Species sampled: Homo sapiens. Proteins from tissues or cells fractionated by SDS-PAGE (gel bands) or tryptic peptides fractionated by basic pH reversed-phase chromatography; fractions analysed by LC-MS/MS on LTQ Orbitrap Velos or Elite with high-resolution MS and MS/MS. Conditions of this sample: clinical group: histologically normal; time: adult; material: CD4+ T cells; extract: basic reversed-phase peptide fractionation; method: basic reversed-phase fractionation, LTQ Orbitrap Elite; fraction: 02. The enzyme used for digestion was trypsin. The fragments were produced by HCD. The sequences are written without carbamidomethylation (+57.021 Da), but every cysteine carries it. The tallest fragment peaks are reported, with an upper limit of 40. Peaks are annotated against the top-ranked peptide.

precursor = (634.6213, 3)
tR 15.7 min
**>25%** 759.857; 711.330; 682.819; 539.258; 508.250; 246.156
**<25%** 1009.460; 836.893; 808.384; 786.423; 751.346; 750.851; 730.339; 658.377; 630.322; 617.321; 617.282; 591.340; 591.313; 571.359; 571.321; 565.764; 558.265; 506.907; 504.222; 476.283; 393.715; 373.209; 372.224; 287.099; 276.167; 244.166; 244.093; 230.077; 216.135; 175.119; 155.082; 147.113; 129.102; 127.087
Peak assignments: y(1) +R at 175.119; y(2) +A at 246.156; y(6) at 630.322; y(7) +R at 786.423; y(7)^2+ at 393.715; y(10)^2+ +GGD at 508.250; y(11)^2+ +D at 565.764; y(13)^2+ +PH at 682.819; y(14)^2+ +G at 711.330; y(15)^2+ +P at 759.857; y(16)^2+ +P at 808.384; y(16)^3+ at 539.258; y(17)^2+ +G at 836.893; y(17)^3+ at 558.265; b(2) +(+43.01)-AD at 230.077; b(3) +G at 287.099; y(15)-H2O^2+ at 750.851; y(15)-NH3^2+ at 751.346; internal-GP-CO at 127.087; internal-GP at 155.082; internal-PGPHD at 504.222
Interpretation: (+43.01)-ADGPPGPHDGGDRPSAEAR
Conf.: confident
Modified residues: carbamylation on the N-terminus; Formula: C76H116N28O30; Precursor mass error: +0.4 ppm; From protein: TBC1 domain family member 10B (TBC1D10B, Q4KMP7); Protein positions: 785-803; Species: Homo sapiens; Neutral mass: 1900.842 Da